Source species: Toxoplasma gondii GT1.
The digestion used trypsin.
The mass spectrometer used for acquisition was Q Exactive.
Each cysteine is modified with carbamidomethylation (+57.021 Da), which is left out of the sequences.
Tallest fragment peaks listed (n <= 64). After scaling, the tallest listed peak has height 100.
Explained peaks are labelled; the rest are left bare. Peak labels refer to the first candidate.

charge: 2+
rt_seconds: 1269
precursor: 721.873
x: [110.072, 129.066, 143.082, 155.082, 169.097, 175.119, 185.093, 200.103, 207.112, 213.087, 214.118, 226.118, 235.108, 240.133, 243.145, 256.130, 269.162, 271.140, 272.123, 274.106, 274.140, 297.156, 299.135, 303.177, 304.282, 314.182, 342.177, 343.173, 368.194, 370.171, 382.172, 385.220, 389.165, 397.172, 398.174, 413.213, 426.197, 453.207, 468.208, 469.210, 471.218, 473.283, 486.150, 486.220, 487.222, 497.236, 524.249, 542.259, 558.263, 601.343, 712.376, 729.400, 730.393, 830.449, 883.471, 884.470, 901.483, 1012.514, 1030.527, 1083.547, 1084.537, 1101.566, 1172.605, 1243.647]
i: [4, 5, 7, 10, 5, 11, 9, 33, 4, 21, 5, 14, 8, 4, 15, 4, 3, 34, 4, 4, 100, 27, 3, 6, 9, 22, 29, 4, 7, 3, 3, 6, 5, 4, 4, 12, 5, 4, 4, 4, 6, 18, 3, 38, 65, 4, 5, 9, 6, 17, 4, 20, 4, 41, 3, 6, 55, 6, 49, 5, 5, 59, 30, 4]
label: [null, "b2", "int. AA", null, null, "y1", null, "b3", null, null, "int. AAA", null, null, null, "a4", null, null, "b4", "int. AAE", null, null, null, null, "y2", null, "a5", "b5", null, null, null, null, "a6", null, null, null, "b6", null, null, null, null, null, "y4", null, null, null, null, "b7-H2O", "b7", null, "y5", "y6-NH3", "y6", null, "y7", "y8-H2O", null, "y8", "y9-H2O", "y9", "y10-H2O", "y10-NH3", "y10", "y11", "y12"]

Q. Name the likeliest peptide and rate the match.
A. AGAAAAEATQQGLQR [99%]

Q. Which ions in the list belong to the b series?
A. b2, b3, b4, b5, b6 and b7.

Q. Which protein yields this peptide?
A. Surp module domain-containing protein (TGGT1_246500, S7W9J0), residues 422 to 436.